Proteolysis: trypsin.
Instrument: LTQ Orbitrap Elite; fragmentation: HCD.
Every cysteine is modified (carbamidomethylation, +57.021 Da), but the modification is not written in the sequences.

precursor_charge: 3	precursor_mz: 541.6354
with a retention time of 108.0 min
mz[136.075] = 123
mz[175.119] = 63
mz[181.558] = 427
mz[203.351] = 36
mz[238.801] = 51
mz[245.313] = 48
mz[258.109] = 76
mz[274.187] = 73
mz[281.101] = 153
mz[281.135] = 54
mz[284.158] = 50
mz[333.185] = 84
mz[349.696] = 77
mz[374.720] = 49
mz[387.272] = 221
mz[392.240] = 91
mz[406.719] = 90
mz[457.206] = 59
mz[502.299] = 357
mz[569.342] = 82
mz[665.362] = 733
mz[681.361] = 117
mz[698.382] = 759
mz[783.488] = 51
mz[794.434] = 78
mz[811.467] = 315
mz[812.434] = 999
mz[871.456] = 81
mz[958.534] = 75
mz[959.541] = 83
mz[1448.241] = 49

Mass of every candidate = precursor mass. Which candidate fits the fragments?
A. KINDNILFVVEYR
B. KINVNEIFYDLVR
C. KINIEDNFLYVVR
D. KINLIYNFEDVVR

Option B.

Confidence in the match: confident, 99%
Interpreted peaks: [(812.43, "y6"), (698.38, "b6"), (665.36, "y5"), (502.30, "y4"), (811.47, "b7"), (387.27, "y3"), (136.08, "imm(Y)"), (681.36, "b6-17"), (406.72, "y6^2"), (333.19, "y5^2"), (959.54, "b8 isotope"), (569.34, "b5"), (794.43, "b7-17"), (349.70, "b6^2"), (958.53, "b8"), (274.19, "y2"), (175.12, "y1"), (457.21, "int NVNE")]